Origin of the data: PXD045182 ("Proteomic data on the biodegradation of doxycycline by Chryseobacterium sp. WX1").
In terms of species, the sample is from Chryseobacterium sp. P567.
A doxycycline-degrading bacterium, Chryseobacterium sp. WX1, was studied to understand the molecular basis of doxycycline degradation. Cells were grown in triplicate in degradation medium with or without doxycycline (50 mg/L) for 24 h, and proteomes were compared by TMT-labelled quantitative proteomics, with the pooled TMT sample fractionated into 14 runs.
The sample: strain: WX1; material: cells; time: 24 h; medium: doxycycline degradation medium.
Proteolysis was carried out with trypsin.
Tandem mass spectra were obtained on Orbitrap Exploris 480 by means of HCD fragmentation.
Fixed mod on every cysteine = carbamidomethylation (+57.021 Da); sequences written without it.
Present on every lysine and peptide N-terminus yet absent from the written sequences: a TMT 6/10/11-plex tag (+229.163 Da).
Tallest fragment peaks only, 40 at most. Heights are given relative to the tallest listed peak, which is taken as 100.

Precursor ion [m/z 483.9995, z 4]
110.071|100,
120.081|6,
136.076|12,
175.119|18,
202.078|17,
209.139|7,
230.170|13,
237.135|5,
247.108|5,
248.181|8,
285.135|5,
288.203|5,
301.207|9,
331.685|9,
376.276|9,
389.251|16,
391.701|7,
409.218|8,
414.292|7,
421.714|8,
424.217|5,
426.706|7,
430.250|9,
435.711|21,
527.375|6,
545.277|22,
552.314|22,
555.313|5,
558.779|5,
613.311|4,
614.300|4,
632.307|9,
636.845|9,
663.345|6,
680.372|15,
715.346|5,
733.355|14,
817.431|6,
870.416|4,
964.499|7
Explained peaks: y1 = 175.119 | y2 = 288.203 | y3 = 389.251 | y4 = 552.314 | y5 = 680.372 | y6 = 817.431 | y6++ = 409.218 | y7 = 964.499 | b1 = 301.207 | b2 = 430.250 | b3 = 545.277 | b4 = 632.307 | b5 = 733.355 | b6 = 870.416 | b6++ = 435.711 | b8++ = 558.779 | y5-NH3 = 663.345 | y5-H2O++ = 331.685 | b4-H2O = 614.300 | b5-H2O = 715.346 | b6-H2O++ = 426.706 | HV-CO internal = 209.139 | HV internal = 237.135 | FH internal = 285.135 | immonium H = 110.071 | immonium F = 120.081 | immonium Y = 136.076 | cleaved tag = 230.170
Leading candidate: AEN[Deamidated]STHVFHQYTLR
ID confidence: 0.99
Modifications: deamidation on N3
Elemental formula: C83[13C]4H130N23[15N]O26
Intensity explained: 80%
Bond coverage: 13 of 13
Precursor neutral mass: 1931.969 Da